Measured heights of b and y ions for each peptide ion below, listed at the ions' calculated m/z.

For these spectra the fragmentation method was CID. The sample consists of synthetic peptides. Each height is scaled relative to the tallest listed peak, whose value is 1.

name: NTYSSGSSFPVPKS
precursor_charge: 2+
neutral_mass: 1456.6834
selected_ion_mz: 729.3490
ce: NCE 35
mz: [1242.60, 1224.55, 1127.50, 1079.54, 1028.43, 992.50, 931.38, 905.47, 848.45, 784.31, 761.42, 697.28, 676.83, 674.39, 672.33, 621.80, 610.25, 553.23, 527.32, 496.76, 466.19, 430.27, 424.73, 379.16, 331.20, 234.14, 216.10]
int: [0.110, 0.030, 0.870, 0.180, 0.020, 0.120, 0.170, 0.110, 0.050, 0.030, 0.040, 0.030, 0.130, 0.110, 0.040, 0.050, 0.030, 0.030, 1.000, 0.010, 0.030, 0.030, 0.050, 0.040, 0.610, 0.010, 0.020]
assignment: ["y12", "b12", "b11", "y11", "b10", "y10", "b9", "y9", "y8", "b8", "y7", "b7", "b13(2+)", "y6", "y13(2+)", "y12(2+)", "b6", "b5", "y5", "y10(2+)", "b4", "y4", "y8(2+)", "b3", "y3", "y2", "b2"]

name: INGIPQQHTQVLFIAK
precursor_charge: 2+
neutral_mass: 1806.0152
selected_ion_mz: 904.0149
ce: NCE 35
mz: [1660.92, 1589.88, 1476.80, 1409.79, 1329.73, 1312.74, 1216.64, 1184.68, 1056.62, 989.52, 919.56, 888.47, 847.47, 830.96, 818.51, 795.44, 790.45, 761.94, 738.90, 705.40, 690.45, 656.87, 608.83, 592.84, 591.39, 528.81, 478.30, 460.28, 398.24, 331.23, 285.16]
int: [0.010, 0.030, 0.040, 0.370, 0.050, 0.020, 0.020, 0.040, 0.070, 0.020, 0.050, 0.030, 0.040, 0.020, 0.220, 0.170, 0.110, 0.030, 0.040, 1.000, 0.020, 0.010, 0.020, 0.010, 0.030, 0.030, 0.040, 0.020, 0.020, 0.020, 0.040]
assignment: ["b15", "b14", "b13", "y12", "b12", "y11", "b11", "y10", "y9", "b9", "y8", "b8", "y15(2+)", "b15(2+)", "y7", "b14(2+)", "y14(2+)", "y13(2+)", "b13(2+)", "y12(2+)", "y6", "y11(2+)", "b11(2+)", "y10(2+)", "y5", "y9(2+)", "y4", "y8(2+)", "b4", "y3", "b3"]

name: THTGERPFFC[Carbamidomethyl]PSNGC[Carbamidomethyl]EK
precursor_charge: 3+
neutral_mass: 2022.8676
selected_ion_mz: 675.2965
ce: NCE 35
mz: [951.37, 939.39, 893.39, 874.87, 842.86, 814.35, 791.34, 749.83, 617.28, 476.19, 396.17, 340.16, 239.11]
int: [0.010, 0.040, 1.000, 0.010, 0.600, 0.020, 0.080, 0.030, 0.060, 0.010, 0.010, 0.020, 0.140]
assignment: ["y8", "b16(2+)", "y15(2+)", "b15(2+)", "y14(2+)", "y13(2+)", "y7", "y12(2+)", "b10(2+)", "y8(2+)", "y7(2+)", "b3", "b2"]

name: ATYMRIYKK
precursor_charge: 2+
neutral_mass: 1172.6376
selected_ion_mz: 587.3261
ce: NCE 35
mz: [1027.54, 1001.56, 899.44, 838.50, 736.38, 707.46, 623.30, 551.36, 514.27, 501.28, 438.27, 336.16, 275.21, 173.09]
int: [1.000, 0.101, 0.465, 0.081, 0.151, 0.061, 0.091, 0.131, 0.071, 0.212, 0.061, 0.010, 0.061, 0.010]
assignment: ["b8", "y7", "b7", "y6", "b6", "y5", "b5", "y4", "b8(2+)", "y7(2+)", "y3", "b3", "y2", "b2"]

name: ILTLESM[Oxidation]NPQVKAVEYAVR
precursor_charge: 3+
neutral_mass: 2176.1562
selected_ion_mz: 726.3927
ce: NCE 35
mz: [1242.64, 1143.57, 1032.54, 1015.51, 1002.03, 976.00, 952.50, 935.53, 925.48, 918.46, 916.98, 868.94, 835.45, 807.44, 804.42, 770.92, 760.90, 736.40, 687.38, 685.87, 657.38, 637.33, 630.36, 581.83, 570.35, 517.80, 508.29, 468.27, 441.31, 404.22, 328.22, 274.19, 227.18]
int: [0.040, 0.010, 0.040, 0.060, 0.040, 1.000, 0.040, 0.040, 0.330, 0.050, 0.060, 0.520, 0.060, 0.060, 0.450, 0.070, 0.160, 0.070, 0.130, 0.050, 0.060, 0.240, 0.110, 0.010, 0.040, 0.010, 0.090, 0.110, 0.020, 0.010, 0.040, 0.010, 0.030]
assignment: ["b11", "b10", "y18(2+)", "b9", "b18(2+)", "y17(2+)", "b17(2+)", "y8", "y16(2+)", "b8", "b16(2+)", "y15(2+)", "b15(2+)", "y7", "b7", "b14(2+)", "y13(2+)", "y6", "y12(2+)", "b12(2+)", "b6", "y5", "y11(2+)", "y10(2+)", "b5", "y9(2+)", "y4", "y8(2+)", "b4", "y7(2+)", "b3", "y2", "b2"]

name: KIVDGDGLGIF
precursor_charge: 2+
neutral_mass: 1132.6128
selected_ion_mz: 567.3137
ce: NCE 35
mz: [968.54, 892.44, 855.46, 798.44, 793.37, 685.35, 678.35, 628.33, 513.30, 506.30, 484.77, 456.28, 428.23, 341.25, 336.19, 279.17, 166.09]
int: [1.000, 0.030, 0.410, 0.210, 0.130, 0.020, 0.050, 0.110, 0.020, 0.090, 0.770, 0.070, 0.050, 0.120, 0.040, 0.030, 0.150]
assignment: ["b10", "y9", "b9", "b8", "y8", "b7", "y7", "b6", "b5", "y5", "b10(2+)", "b4", "b9(2+)", "b3", "y3", "y2", "y1"]

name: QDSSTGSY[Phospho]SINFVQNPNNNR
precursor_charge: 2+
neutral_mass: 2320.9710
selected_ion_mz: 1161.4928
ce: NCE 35
mz: [1919.78, 1904.83, 1803.78, 1746.76, 1708.69, 1659.73, 1594.64, 1466.58, 1416.70, 1367.52, 1329.67, 1220.45, 1216.58, 1106.40, 1102.54, 1097.46, 1039.95, 996.43, 993.32, 955.47, 952.92, 906.29, 902.39, 873.88, 856.40, 830.37, 728.34, 614.30, 517.25, 403.20]
int: [0.010, 0.030, 0.070, 0.050, 0.170, 0.080, 0.120, 0.120, 0.250, 0.070, 0.090, 0.080, 0.740, 0.070, 0.400, 0.090, 0.190, 0.060, 0.020, 0.600, 0.080, 0.040, 0.090, 0.020, 0.860, 0.010, 0.910, 1.000, 0.030, 0.030]
assignment: ["b17", "y16", "y15", "y14", "b15", "y13", "b14", "b13", "y12", "b12", "y11", "b11", "y10", "b10", "y9", "y19(2+)", "y18(2+)", "y17(2+)", "b9", "y8", "y16(2+)", "b8", "y15(2+)", "y14(2+)", "y7", "y13(2+)", "y6", "y5", "y4", "y3"]

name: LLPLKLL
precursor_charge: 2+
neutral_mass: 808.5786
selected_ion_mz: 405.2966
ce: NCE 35
mz: [696.50, 678.49, 583.42, 565.41, 486.36, 348.75, 339.75, 324.23, 292.21, 283.21, 245.19, 227.18, 132.10]
int: [0.060, 0.620, 0.080, 0.170, 0.190, 0.250, 1.000, 0.110, 0.030, 0.040, 0.110, 0.090, 0.160]
assignment: ["y6", "b6", "y5", "b5", "y4", "y6(2+)", "b6(2+)", "b3", "y5(2+)", "b5(2+)", "y2", "b2", "y1"]

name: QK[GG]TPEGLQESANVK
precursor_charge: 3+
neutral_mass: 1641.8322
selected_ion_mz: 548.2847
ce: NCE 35
mz: [996.51, 945.50, 868.45, 775.39, 757.89, 755.37, 748.87, 699.34, 698.35, 647.34, 642.31, 636.83, 606.80, 586.30, 569.30, 563.28, 518.29, 498.76, 473.25, 472.25, 444.74, 434.73, 431.26, 388.20, 378.19, 371.20, 360.22, 349.68, 324.17, 259.65, 246.18]
int: [0.010, 0.020, 0.180, 0.620, 0.130, 0.080, 0.140, 0.070, 0.060, 1.000, 0.050, 0.140, 0.090, 0.110, 0.010, 0.210, 0.540, 0.410, 0.090, 0.050, 0.070, 0.390, 0.200, 0.490, 0.010, 0.050, 0.110, 0.020, 0.020, 0.010, 0.050]
assignment: ["b8", "y9", "b7", "y7", "y13(2+)", "b6", "b13(2+)", "b12(2+)", "b5", "y6", "b11(2+)", "y12(2+)", "b10(2+)", "y11(2+)", "b4", "b9(2+)", "y5", "b8(2+)", "y9(2+)", "b3", "y8(2+)", "b7(2+)", "y4", "y7(2+)", "b6(2+)", "b2", "y3", "b5(2+)", "y6(2+)", "y5(2+)", "y2"]

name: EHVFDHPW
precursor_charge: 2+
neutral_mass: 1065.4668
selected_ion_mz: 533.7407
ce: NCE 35
mz: [862.38, 800.37, 765.33, 701.30, 628.27, 554.24, 513.25, 469.22, 439.21, 431.70, 400.69, 383.17, 366.18, 314.64, 302.15, 267.11, 205.10]
int: [0.120, 0.790, 0.460, 0.870, 0.070, 0.210, 0.070, 0.200, 0.140, 0.230, 0.050, 0.020, 0.290, 0.020, 1.000, 0.280, 0.160]
assignment: ["b7", "y6", "b6", "y5", "b5", "y4", "b4", "y7(2+)", "y3", "b7(2+)", "y6(2+)", "b6(2+)", "b3", "b5(2+)", "y2", "b2", "y1"]

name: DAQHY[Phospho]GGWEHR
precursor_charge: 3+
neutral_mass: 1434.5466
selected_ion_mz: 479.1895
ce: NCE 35
mz: [1124.38, 995.34, 984.37, 809.26, 752.24, 741.34, 695.22, 684.32, 660.77, 631.22, 627.30, 625.25, 562.70, 561.22, 498.17, 492.69, 452.19, 441.22, 405.13, 376.62, 371.17, 348.11, 342.66, 315.13, 314.15, 312.18, 226.60, 221.11, 187.07, 175.12, 156.59]
int: [0.030, 0.060, 0.020, 0.170, 0.040, 0.040, 0.030, 0.040, 0.020, 0.100, 0.070, 0.070, 0.060, 0.580, 0.070, 0.150, 0.240, 1.000, 0.100, 0.040, 0.080, 0.040, 0.060, 0.020, 0.100, 0.280, 0.030, 0.030, 0.090, 0.120, 0.050]
assignment: ["b9", "b8", "y7", "b7", "b6", "y6", "b5", "y5", "y10(2+)", "b10(2+)", "y4", "y9(2+)", "b9(2+)", "y8(2+)", "b8(2+)", "y7(2+)", "b4", "y3", "b7(2+)", "b6(2+)", "y6(2+)", "b5(2+)", "y5(2+)", "b3", "y4(2+)", "y2", "b4(2+)", "y3(2+)", "b2", "y1", "y2(2+)"]